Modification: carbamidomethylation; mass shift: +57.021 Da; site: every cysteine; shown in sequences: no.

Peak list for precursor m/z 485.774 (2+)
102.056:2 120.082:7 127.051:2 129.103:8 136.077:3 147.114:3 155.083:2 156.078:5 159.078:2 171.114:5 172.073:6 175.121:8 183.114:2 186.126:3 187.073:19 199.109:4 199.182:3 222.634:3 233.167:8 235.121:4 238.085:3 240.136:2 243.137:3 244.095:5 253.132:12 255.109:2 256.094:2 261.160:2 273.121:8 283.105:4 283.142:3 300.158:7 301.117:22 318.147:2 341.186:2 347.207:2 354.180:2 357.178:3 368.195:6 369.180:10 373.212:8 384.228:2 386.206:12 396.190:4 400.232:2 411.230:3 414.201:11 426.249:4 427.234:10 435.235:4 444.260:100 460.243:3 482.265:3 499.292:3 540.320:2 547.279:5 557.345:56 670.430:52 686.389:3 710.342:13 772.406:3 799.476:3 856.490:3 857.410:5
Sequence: GGGQ(+0.98)IIPTAR
How sure: 99%
Modified residues: deamidation on Q4; Formula: C41H71N13O14; Explained intensity: 69%; Observed mass: 969.533 Da; Order not fixed by the main ion series: T8-A9
Peak annotations:
- 159.078: int. GQ(+0.98)-CO
- 171.114: int. PT-CO
- 172.073: b3
- 175.121: y1
- 187.073: int. GQ(+0.98)
- 199.109: int. PT
- 243.137: int. Q(+0.98)I
- 244.095: int. GGQ(+0.98)
- 273.121: a4
- 283.105: b4-H2O
- 300.158: int. GQ(+0.98)I
- 301.117: b4
- 347.207: y3
- 357.178: int. GGQ(+0.98)I
- 386.206: a5
- 396.190: b5-H2O
- 414.201: b5
- 426.249: y4-H2O
- 427.234: y4-NH3
- 444.260: y4
- 540.320: y5-NH3
- 557.345: y5
- 670.430: y6
- 799.476: y7
- 856.490: y8

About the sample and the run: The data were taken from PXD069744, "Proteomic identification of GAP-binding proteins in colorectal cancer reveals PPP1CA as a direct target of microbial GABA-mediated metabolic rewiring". Biological source: Homo sapiens. Experimental condition: strain: RKO; material: cell lysate; health: colorectal cancer; treatment: glyceraldehyde 3-phosphate. Digestion protease: trypsin. Acquisition details: instrument Orbitrap Fusion Lumos, fragmentation HCD.